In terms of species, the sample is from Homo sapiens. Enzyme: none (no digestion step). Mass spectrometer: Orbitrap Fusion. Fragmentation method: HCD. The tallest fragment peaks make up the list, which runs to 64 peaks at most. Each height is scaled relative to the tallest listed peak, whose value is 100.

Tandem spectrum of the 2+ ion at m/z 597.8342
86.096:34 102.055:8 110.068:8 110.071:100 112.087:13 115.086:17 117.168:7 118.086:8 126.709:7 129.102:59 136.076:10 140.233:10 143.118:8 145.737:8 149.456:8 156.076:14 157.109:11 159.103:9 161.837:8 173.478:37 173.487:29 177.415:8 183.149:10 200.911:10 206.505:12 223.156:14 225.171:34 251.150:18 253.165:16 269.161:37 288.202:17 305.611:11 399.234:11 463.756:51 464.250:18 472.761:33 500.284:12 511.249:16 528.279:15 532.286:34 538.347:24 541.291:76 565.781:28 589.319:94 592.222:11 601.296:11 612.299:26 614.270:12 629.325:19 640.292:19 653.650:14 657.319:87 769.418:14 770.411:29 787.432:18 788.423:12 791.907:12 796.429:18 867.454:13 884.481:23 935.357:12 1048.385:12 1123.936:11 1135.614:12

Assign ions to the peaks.
y(2) 269.161 | y(4) 538.347 | y(6) 796.429 | b(3) 399.234 | b(4) 528.279 | b(5) 657.319 | b(6) 770.411 | b(7)^2 463.756 | b(8)^2 532.286 | y(2)-18 251.150 | b(2)-17 253.165 | b(4)-17 511.249 | b(5)-17 640.292 | a(4) 500.284 | a(5) 629.325 | p-17^2 589.319 | imm(L/I) 86.096 | imm(E) 102.055 | imm(H) 110.071 | imm(R-17) 112.087

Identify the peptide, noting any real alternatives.
#1 RLEEEIRHL (0.99)